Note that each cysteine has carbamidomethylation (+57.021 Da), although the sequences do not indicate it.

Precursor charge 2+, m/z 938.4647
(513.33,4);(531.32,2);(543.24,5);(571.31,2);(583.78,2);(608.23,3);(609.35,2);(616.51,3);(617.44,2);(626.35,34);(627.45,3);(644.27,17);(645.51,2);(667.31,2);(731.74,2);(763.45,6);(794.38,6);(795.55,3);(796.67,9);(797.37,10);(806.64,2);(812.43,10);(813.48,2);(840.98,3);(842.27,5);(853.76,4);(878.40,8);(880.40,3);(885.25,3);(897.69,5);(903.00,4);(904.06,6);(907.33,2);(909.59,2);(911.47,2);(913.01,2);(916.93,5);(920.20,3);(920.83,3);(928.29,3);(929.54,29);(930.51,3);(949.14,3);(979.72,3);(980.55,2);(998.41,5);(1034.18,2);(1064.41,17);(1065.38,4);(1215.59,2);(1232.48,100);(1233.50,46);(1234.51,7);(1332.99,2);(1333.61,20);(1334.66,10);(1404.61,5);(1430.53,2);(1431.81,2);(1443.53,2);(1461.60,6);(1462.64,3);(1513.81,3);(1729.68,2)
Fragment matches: {"763.45": "y7", "878.40": "y8 +D", "1064.41": "y10 +N[Deamidated]A", "1232.48": "y12 +PA", "1333.61": "y13 +T", "1404.61": "y14 +A", "1461.60": "y15 +G", "796.67": "y16++ +M", "543.24": "b6", "644.27": "b7 +T", "812.43": "b9 +PA", "998.41": "b11 +N[Deamidated]A", "1430.53": "b15", "1729.68": "b18 +EVA", "1215.59": "y12-NH3", "1443.53": "y15-H2O", "626.35": "b7-H2O", "794.38": "b9-H2O", "929.54": "parent-H2O++", "627.45": "b7-H2O M+1", "795.55": "b9-H2O M+1", "813.48": "b9 M+1", "1065.38": "y10 M+1", "1233.50": "y12 M+1", "1334.66": "y13 M+1", "1462.64": "y15 M+1"}
Suggested sequence: GILMGATPAN[Deamidated]ADAM[Oxidation]VEVAK
Posterior probability: 0.98
Modified residues: deamidation on N10 and oxidation on M14 | Calculated monoisotopic mass: 1874.9118 Da | Precursor error: +1.6 ppm | Matched intensity: 75% | Backbone bonds with an ion: 10 of 18 | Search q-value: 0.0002 | Measured neutral mass: 1874.915 Da | Order not fixed by the main ion series: G1-L3, P8-A9, N10-A11, A13-V15, E16-A18

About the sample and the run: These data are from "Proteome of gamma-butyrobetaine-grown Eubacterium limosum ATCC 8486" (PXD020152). The biological material was derived from Eubacterium limosum. Cells lysed (RIPA, urea/thiourea), TCA precipitated, reduced, alkylated, trypsin digested; online 2D LC (high-pH C18 in 8 fractions, then low-pH C18) on Orbitrap Fusion, data-dependent MS/MS. Experimental condition: strain: ATCC 8486; genome: CP019962.1; material: cells; treatment: gamma-butyrobetaine as growth substrate; dose: 50 mM; medium: defined anaerobic low salt medium. Protease for the digest: trypsin. The spectra were recorded on Orbitrap Fusion. Fragment tolerance: 0.5 m/z.